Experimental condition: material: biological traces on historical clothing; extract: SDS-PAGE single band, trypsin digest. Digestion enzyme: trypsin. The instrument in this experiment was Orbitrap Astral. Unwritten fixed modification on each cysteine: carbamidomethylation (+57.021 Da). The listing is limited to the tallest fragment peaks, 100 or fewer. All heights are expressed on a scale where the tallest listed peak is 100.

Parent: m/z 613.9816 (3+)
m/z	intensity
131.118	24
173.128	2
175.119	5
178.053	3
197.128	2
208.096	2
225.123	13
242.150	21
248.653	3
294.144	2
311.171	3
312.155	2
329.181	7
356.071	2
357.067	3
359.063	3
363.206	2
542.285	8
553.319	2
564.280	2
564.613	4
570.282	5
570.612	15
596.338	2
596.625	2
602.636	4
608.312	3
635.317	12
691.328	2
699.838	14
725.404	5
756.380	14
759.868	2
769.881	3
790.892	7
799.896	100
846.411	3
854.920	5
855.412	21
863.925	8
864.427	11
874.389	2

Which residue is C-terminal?
R, that is, arginine.

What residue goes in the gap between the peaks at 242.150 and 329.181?
Difference 87.031, in line with serine (S) (residue mass 87.032).

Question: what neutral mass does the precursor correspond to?
1838.923 Da, calculated as (m/z − 1.00728) × 3.

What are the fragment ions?
175.119 (y1) | 225.123 (b2-NH3) | 242.150 (b2) | 248.653 (y4^2+) | 311.171 (b3-H2O) | 312.155 (b3-NH3) | 329.181 (b3) | 363.206 (y7^2+) | 542.285 (y10^2+) | 553.319 (y5) | 635.317 (y12^2+) | 691.328 (y13-NH3^2+) | 699.838 (y13^2+) | 725.404 (y7) | 756.380 (y14^2+) | 790.892 (y15-H2O^2+) | 799.896 (y15^2+) | 854.920 (y16-H2O^2+) | 855.412 (y16-NH3^2+) | 863.925 (y16^2+) | 864.427 (y16^2+ 13C)

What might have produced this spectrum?
LQSLEADRSDATGHALR
Estimated probability: 0.99

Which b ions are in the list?
b2 and b3.

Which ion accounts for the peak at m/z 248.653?
m/z 248.653 is due to y4^2+, that is, the last 4 residues (HALR), charge 2+.

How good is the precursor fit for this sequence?
The calculated value is m/z 613.9818, and the resulting error is -0.3 ppm.

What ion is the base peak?
The peak at m/z 799.896 is assigned to y15^2+, which represents the last 15 residues (SLEADRSDATGHALR), charge 2+.